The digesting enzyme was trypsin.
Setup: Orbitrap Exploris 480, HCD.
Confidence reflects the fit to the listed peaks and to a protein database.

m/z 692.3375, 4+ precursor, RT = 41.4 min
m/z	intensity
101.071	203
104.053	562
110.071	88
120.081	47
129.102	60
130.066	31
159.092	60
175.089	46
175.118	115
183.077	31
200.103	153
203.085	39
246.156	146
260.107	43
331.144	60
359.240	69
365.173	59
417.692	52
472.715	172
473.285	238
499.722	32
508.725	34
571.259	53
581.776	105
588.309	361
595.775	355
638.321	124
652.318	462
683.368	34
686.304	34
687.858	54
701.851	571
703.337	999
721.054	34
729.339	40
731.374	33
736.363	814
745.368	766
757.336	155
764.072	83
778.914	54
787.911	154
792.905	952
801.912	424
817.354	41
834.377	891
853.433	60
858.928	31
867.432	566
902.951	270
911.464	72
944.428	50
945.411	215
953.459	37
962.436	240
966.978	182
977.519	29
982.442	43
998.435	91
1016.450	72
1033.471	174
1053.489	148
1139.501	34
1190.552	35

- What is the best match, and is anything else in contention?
  GNRENWPGAAHLVSIMAQMDDNIAR
Reliability: 99%
Competing matches: none found

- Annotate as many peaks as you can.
  101.07  Imm-Q
104.05  Imm-M
110.07  Imm-H
159.09  Imm-W
175.09  int(MA-CO)
175.12  y1+
200.10  int(AQ)
203.09  int(MA)
246.16  y2+
260.11  int(QM)
331.14  int(MAQ)
359.24  y3+
417.69  y7++
472.72  y8-H2O++
473.29  y4+
508.73  y9-NH3++
571.26  b5+
588.31  y5+
595.78  b11++
638.32  y18+++
652.32  b12++
686.30  y6-NH3+
701.85  b13++
703.34  y6+
729.34  a6+
736.36  b14-H2O++
745.37  b14++
757.34  b6+
792.91  b15-H2O++
801.91  b15++
817.35  y7-NH3+
834.38  y7+
867.43  b16++
902.95  b17++
944.43  y8-H2O+
945.41  y8-NH3+
962.44  y8+
966.98  b18++
982.44  b9+
1016.45  y9-NH3+
1033.47  y9+
1053.49  b10+
1190.55  b11+

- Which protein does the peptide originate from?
  Uncharacterized protein (Amuc_0126, B2ULS6), residues 393 to 417.

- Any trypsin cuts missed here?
  The sequence shows 1: after R3.